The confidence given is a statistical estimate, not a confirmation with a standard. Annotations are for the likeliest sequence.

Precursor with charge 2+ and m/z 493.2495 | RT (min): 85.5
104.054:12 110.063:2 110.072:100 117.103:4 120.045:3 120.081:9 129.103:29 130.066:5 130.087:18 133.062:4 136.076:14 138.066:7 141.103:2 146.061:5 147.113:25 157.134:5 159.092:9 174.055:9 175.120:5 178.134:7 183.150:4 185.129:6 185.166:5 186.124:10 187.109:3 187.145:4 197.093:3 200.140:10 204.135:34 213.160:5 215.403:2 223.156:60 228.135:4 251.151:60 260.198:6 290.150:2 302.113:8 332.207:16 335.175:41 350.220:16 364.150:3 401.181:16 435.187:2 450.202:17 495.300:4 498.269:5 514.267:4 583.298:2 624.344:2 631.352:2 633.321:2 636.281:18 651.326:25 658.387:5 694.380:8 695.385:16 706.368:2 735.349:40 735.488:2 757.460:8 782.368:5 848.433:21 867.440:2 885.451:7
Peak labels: y1 +K 147.113 | y2 +G 204.135 | y3 +M 335.175 | y4 +D 450.202 | y5 +W 636.281 | y6 +V 735.349 | y7 +L 848.433 | b2 +HL 251.151 | b3 +V 350.220 | b5 +WD 651.326 | b6 +M 782.368 | y1-H2O 129.103 | y1-NH3 130.087 | y2-H2O 186.124 | y2-NH3 187.109 | b3-H2O 332.207 | b5-H2O 633.321 | a2 223.156 | LV-CO internal 185.166 | LV internal 213.160 | WD internal 302.113 | VWD internal 401.181 | LVWD internal 514.267 | immonium M 104.054 | immonium H 110.072 | immonium W 159.092
Sequences that fit:
  HLVWDMGK 0.99
Elemental formula: C45H68N12O11S
Calculated mass: 984.4851 Da
Precursor mass error: -0.7 ppm
Share of listed intensity explained: 76%
Bond coverage: 7 of 7
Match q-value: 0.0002
Precursor neutral mass: 984.484 Da

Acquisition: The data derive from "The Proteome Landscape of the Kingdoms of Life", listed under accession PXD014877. Sample conditions: organism: Gallus gallus; fraction: high-pH fraction 7. The proteins had been digested by trypsin. The spectra come from Q Exactive, and fragmentation was by HCD.